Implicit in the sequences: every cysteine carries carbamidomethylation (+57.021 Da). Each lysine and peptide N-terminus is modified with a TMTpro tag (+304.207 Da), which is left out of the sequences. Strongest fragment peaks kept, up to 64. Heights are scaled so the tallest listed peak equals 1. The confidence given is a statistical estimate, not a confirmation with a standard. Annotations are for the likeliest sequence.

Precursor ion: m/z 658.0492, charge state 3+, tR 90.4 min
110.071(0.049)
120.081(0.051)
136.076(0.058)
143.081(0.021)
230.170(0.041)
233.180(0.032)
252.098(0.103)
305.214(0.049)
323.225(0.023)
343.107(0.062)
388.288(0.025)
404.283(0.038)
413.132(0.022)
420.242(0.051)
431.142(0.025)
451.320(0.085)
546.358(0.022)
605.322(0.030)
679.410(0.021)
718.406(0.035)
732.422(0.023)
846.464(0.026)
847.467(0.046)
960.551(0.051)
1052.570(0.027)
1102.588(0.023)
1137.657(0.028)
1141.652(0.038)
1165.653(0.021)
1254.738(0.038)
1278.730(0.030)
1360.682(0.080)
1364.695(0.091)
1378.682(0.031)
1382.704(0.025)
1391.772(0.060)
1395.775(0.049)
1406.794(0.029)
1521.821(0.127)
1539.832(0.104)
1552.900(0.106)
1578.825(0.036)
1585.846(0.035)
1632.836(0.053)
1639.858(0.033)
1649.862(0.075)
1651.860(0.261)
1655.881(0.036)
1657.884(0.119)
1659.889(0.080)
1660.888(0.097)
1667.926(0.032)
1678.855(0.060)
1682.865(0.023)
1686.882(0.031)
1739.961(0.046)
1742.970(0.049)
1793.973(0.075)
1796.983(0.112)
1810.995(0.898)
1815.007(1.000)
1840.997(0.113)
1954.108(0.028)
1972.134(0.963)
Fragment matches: none
Assignment: no peptide assigned
Observed mass: 1971.126 Da

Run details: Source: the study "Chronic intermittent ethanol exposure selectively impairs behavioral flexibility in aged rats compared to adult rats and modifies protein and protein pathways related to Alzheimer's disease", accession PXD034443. Taxonomy: Rattus norvegicus. The sample: material: hippocampus; time: aged (70 weeks old at start); tmt mix: ethanol gavage and water gavage rats; fraction: 9. Digestion of the proteins employed trypsin. Which instrument? Q Exactive HF.